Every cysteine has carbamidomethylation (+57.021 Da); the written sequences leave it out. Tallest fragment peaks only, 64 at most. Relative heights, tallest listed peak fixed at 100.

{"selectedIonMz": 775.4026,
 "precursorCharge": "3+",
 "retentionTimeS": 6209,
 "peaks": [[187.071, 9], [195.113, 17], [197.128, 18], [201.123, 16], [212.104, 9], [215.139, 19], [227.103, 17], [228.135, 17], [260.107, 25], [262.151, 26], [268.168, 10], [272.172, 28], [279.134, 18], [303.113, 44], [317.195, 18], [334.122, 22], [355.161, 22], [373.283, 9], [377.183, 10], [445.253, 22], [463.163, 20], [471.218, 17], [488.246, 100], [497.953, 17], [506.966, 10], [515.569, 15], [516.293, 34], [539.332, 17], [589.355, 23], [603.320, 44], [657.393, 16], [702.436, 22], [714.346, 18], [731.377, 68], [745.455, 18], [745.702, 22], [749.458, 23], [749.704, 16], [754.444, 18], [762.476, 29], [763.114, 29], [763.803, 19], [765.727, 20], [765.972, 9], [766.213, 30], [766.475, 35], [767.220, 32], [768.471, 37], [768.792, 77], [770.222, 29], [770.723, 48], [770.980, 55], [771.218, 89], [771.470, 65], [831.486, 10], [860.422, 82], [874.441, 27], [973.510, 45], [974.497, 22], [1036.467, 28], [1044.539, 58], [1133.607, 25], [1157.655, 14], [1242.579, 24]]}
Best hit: TGFAYADQISLLALEQSAQAAR
Reliability: 0.90
Modified residues: none
Elemental formula: C102H162N28O34
Calculated monoisotopic mass: 2323.1808 Da
Precursor error: +2.2 ppm
Matched intensity: 24%
Bond coverage: 9 of 21
Measured neutral mass: 2323.186 Da
Peak labels:
- 317.195: y3
- 445.253: y4
- 516.293: y5
- 603.320: y6
- 731.377: y7
- 860.422: y8
- 973.510: y9
- 1044.539: y10
- 974.497: y18 2+
- 377.183: b4
- 714.346: y7-NH3
- 1036.467: b10-H2O

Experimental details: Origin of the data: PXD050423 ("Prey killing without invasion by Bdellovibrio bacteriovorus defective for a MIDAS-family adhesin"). Proteomics of empty E. coli prey bdelloplasts left after predation by a Bdellovibrio bacteriovorus mutant lacking the MIDAS adhesin gene bd0875. The aim was to show that predator proteins secreted during failed invasion remain in the dead prey. A single enriched sample was analysed. Conditions of this sample: organism: Escherichia coli prey with Bdellovibrio bacteriovorus predator; strain: B. bacteriovorus HD100 Δbd0875 on E. coli S17-1; material: empty bdelloplasts enriched by Percoll gradient; genotype: predator deletion of bd0875 (MIDAS adhesin). The sample was digested using trypsin. Spectra were recorded on Q Exactive using HCD fragmentation.